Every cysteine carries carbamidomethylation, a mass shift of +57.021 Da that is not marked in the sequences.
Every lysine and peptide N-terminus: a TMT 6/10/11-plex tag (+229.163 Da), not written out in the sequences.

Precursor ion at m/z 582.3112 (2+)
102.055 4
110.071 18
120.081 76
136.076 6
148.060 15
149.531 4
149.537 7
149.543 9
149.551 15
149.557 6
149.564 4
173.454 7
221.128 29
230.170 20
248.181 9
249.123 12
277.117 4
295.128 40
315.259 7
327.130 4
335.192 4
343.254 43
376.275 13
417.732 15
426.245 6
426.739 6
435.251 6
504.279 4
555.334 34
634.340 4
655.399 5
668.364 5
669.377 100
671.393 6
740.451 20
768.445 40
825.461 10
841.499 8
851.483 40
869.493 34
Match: LPDNVTFE
How sure: almost certain, 99%
Could also be: n/a
Chemical formula: C50[13C]4H83N10[15N]O17
Monoisotopic mass: 1162.6073 Da
Precursor error: +0.5 ppm
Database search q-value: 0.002
Protein: Sorbitol dehydrogenase (SORD, Q00796)
Position in protein: 143-150
Taxon: Homo sapiens
Termini: one end was not made by the enzyme
Order not shown by the fragments: P2-D3
Fragment matches: 148.060 (y1) | 295.128 (y2) | 343.254 (b1) | 555.334 (b3) | 669.377 (b4) | 768.445 (b5) | 869.493 (b6) | 277.117 (y2-H2O) | 851.483 (b6-H2O) | 315.259 (a1) | 740.451 (a5) | 841.499 (a6) | 221.128 (internal TF-CO) | 249.123 (internal TF) | 327.130 (internal PDN) | 102.055 (immonium E) | 120.081 (immonium F) | 230.170 (intact tag)

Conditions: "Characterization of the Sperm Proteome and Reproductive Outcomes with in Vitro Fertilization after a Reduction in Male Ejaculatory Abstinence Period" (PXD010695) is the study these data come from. The sample was taken from Homo sapiens. Proteolytic enzyme: trypsin. Fragmentation: HCD; instrument: Orbitrap Fusion.